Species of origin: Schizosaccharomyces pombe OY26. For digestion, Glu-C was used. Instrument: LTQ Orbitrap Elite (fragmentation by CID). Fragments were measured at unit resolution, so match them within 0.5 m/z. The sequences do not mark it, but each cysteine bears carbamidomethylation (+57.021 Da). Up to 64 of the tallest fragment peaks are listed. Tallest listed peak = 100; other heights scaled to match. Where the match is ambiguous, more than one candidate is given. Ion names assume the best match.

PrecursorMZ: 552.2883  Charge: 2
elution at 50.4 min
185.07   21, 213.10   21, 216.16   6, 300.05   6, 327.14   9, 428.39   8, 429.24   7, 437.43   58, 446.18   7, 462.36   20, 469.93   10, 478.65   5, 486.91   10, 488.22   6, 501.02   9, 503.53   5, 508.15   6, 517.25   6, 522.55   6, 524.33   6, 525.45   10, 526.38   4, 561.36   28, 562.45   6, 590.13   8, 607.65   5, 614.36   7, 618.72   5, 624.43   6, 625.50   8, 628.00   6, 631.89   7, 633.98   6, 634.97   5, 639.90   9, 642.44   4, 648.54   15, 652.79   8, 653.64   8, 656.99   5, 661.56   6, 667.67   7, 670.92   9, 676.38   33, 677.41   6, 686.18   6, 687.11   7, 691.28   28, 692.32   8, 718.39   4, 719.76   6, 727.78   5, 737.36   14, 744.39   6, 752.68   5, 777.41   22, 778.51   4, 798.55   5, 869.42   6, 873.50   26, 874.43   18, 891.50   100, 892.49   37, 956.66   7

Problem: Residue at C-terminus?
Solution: Glutamate (E)

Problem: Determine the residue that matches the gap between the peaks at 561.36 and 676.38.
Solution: It works out to 115.02, which fits aspartate (D) (residue mass 115.03).

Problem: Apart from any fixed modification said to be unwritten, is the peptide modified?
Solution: No reportable modification.

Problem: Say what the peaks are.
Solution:
- 462.36: y4
- 561.36: y5 +V
- 676.38: y6 +D
- 777.41: y7 +T
- 891.50: y8 +N
- 213.10: b2 +LV
- 327.14: b3 +N
- 428.39: b4 +T
- 642.44: b6 +DV
- 798.55: b7 +R
- 956.66: b9 +AS
- 873.50: y8-H2O
- 437.43: y8-H2O 2+
- 486.91: y9-H2O 2+
- 624.43: b6-H2O
- 185.07: a2
- 614.36: a6
- 562.45: y5 isotope
- 677.41: y6 isotope
- 778.51: y7 isotope
- 892.49: y8 isotope

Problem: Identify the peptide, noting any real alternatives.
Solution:
  LVNTDVRASE: 99%

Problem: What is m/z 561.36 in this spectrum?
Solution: mz=561.36; ion=y5; description=the last 5 residues (VRASE), charge 1+